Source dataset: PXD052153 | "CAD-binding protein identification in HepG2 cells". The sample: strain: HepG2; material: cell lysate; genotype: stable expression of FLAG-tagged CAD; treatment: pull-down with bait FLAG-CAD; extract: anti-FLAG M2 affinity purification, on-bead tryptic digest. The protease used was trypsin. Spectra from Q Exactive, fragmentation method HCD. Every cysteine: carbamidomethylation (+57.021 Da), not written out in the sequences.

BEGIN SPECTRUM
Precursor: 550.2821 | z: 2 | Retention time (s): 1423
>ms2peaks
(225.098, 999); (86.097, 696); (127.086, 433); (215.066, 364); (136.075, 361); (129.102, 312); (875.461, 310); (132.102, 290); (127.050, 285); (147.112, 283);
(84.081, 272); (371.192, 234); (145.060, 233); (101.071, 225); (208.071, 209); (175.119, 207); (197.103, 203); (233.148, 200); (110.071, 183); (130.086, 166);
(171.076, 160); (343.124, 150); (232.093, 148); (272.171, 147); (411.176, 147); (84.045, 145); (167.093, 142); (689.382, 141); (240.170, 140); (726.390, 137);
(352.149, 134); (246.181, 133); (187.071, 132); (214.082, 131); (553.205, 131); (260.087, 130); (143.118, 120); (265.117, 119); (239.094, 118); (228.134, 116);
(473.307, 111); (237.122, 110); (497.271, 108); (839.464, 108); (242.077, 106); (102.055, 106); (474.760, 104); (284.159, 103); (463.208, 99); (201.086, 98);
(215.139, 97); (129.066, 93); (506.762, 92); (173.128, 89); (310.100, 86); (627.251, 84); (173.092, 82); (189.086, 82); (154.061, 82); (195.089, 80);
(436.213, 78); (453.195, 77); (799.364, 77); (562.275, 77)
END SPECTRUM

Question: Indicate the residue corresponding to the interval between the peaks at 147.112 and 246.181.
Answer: A gap of 99.069 fits valine (V), residue mass 99.068.

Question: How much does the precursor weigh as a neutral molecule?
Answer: 1098.550 Da; that is (m/z − 1.00728) times 2.

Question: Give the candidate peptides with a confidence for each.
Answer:
* SHWTDVQVK, probability 0.99

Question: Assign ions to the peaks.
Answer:
Imm-Q-NH3	84.05
Imm-K-NH3	84.08
Imm-Q	101.07
Imm-H	110.07
y1-H2O	129.10
y1-NH3	130.09
y1	147.11
a2	197.10
b2	225.10
y2	246.18
b3	411.18
y4	473.31
y8 2+	506.76
b5	627.25
y6	689.38
y7	875.46